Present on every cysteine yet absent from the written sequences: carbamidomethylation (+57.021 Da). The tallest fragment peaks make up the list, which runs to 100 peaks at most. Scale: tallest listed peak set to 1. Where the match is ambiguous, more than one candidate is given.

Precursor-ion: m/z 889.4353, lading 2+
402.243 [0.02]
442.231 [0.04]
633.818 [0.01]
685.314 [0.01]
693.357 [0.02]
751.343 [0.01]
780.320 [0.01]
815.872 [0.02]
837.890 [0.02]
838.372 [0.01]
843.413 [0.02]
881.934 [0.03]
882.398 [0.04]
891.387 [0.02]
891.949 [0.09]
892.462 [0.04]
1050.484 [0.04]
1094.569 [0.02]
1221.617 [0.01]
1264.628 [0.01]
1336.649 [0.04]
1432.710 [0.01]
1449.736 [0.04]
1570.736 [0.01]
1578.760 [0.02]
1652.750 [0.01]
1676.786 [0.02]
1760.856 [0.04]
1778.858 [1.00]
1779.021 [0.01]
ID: AQEIDQTNDFK(hib)NLR (about even)
Neutral mass: 1776.856 Da
Peak identities:
ion	m/z
y3	402.243
b4	442.231
b6	685.314
b8-H2O	882.398
y9	1221.617
y10	1336.649
y11-NH3	1432.710
y11	1449.736
y12	1578.760

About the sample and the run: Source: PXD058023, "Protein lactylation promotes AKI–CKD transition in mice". The analysed material came from Mus musculus. Conditions of this sample: material: kidney. The protein sample was treated with trypsin for digestion. Measurements were performed with timsTOF Pro as the instrument. Multiply charged fragments may be listed at their singly charged m/z, since the data were charge-deconvoluted.